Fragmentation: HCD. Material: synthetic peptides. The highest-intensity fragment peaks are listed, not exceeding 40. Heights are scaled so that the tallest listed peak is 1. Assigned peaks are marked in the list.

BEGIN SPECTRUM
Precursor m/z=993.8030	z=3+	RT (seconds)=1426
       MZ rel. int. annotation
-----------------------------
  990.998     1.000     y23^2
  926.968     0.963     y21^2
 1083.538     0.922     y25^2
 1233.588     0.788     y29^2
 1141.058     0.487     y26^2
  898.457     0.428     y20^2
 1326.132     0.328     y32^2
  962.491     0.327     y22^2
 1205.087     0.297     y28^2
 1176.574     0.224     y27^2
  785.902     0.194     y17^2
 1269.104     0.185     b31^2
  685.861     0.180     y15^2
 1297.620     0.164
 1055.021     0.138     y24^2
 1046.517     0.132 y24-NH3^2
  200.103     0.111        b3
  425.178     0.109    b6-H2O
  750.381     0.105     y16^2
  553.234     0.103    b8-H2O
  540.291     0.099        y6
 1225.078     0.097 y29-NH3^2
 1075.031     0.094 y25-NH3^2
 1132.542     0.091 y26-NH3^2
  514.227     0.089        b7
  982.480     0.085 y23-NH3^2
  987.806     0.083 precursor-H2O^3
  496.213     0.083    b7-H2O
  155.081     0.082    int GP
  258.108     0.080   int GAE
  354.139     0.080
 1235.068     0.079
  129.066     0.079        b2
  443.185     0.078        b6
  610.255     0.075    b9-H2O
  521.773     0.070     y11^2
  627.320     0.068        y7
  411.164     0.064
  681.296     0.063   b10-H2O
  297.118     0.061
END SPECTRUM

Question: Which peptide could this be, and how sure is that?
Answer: AGAEGGAGGADGQGAGPGAAESGALTASRSPGPGGR
Certainty: 99%
Alternatives: none

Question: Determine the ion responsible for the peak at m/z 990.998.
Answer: The annotation at m/z 990.998 is y23^2, which stands for the last 23 residues (GAGPGAAESGALTASRSPGPGGR), charge 2+.